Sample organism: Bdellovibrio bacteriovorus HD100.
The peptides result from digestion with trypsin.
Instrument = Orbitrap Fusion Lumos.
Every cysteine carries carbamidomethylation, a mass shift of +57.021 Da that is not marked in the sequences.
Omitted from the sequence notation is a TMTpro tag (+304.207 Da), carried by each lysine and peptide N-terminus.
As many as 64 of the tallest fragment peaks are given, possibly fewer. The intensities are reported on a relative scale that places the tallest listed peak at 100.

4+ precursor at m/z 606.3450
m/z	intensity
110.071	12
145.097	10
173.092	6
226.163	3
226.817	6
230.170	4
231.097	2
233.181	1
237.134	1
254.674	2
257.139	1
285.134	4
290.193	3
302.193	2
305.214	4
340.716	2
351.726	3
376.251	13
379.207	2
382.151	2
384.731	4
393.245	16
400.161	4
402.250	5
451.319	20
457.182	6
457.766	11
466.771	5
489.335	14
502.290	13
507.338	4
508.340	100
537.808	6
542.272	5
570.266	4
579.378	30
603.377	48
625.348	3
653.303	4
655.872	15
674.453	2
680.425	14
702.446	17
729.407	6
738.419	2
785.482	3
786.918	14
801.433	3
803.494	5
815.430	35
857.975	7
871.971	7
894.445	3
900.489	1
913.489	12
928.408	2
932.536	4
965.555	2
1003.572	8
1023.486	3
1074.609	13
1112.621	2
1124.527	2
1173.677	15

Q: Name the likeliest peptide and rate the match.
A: ALNVTEAAVHFDGITAGK, probability 99%

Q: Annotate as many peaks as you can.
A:
- H immonium, 110.07
- internal-TA-CO, 145.10
- internal-TA, 173.09
- y1²⁺, 226.16
- internal-TE, 231.10
- internal-VH, 237.13
- y2²⁺, 254.67
- internal-HF-CO, 257.14
- internal-HF, 285.13
- y3²⁺, 290.19
- whole tag, 305.21
- y4²⁺, 340.72
- b1, 376.25
- internal-AAVH, 379.21
- internal-HFD, 400.16
- y1, 451.32
- internal-HFDG, 457.18
- b2, 489.34
- y2, 508.34
- y3, 579.38
- b3, 603.38
- y9²⁺, 625.35
- b10²⁺, 655.87
- a4, 674.45
- y4, 680.43
- b4, 702.45
- b11²⁺, 729.41
- b5-H2O, 785.48
- b12²⁺, 786.92
- y13-H2O²⁺, 801.43
- b5, 803.49
- b13²⁺, 815.43
- b14²⁺, 871.97
- b15-H2O²⁺, 913.49
- b6, 932.54
- y7, 965.56
- b7, 1003.57
- b8, 1074.61
- y8, 1112.62
- b9, 1173.68

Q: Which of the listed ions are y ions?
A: y1, y2, y3, y4, y7, y8 and y9.